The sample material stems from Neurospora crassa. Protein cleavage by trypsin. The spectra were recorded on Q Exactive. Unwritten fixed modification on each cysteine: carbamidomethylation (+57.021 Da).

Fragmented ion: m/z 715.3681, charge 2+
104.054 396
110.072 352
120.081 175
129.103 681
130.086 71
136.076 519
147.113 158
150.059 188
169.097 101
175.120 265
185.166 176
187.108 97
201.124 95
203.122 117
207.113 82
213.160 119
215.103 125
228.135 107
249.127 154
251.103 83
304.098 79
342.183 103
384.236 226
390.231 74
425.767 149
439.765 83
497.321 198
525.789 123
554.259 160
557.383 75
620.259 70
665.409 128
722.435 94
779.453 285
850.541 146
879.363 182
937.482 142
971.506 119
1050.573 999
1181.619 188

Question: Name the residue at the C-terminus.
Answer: That is methionine (M).

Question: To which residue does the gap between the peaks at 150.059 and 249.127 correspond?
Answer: Between the peaks lies a gap of 99.068, matching valine (V), for which the residue mass is 99.068.

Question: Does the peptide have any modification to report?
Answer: No reportable modification.

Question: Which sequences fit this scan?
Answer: LNRLPAGGVGDMVM [confident, 99%]

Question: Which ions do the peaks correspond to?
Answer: 150.059 y1; 249.127 y2; 228.135 b2; 384.236 b3; 497.321 b4; 665.409 b6; 722.435 b7; 779.453 b8; 390.231 b8 2+; 439.765 b9 2+; 1050.573 b11; 525.789 b11 2+; 1181.619 b12; 169.097 int(PA); 304.098 int(GDM); 104.054 immonium M

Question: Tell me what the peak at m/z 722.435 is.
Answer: m/z 722.435 is b7: the first 7 residues (LNRLPAG), charge 1+.

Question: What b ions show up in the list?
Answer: b2, b3, b4, b6, b7, b8, b9, b11 and b12.